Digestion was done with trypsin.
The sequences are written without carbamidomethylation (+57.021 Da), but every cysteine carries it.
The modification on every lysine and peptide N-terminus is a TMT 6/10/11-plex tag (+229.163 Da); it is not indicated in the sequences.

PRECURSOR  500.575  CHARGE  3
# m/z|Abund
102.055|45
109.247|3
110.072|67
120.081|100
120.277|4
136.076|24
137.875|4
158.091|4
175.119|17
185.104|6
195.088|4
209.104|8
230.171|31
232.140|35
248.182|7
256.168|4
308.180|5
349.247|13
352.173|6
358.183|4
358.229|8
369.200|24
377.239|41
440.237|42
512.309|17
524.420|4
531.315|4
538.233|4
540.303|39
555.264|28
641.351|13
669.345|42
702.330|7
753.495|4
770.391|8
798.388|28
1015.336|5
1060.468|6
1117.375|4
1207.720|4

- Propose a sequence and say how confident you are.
  FYEEFDAHGR
ID confidence: 99%
Could also be: -

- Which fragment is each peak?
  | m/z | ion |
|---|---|
| 102.055 | E immonium |
| 110.072 | H immonium |
| 120.081 | F immonium |
| 136.076 | Y immonium |
| 158.091 | y1-NH3 |
| 175.119 | y1 |
| 185.104 | y3++ |
| 195.088 | internal-HG |
| 209.104 | internal-AH |
| 230.171 | cleaved tag |
| 232.140 | y2 |
| 349.247 | a1 |
| 352.173 | y3-NH3 |
| 369.200 | y3 |
| 377.239 | b1 |
| 440.237 | y4 |
| 512.309 | a2 |
| 538.233 | y5-NH3 |
| 540.303 | b2 |
| 555.264 | y5 |
| 641.351 | a3 |
| 669.345 | b3 |
| 702.330 | y6 |
| 770.391 | a4 |
| 798.388 | b4 |

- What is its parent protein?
  General transcription and DNA repair factor IIH helicase subunit XPD (ERCC2, P18074), residues 157 to 166.

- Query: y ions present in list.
  y1, y2, y3, y4, y5 and y6.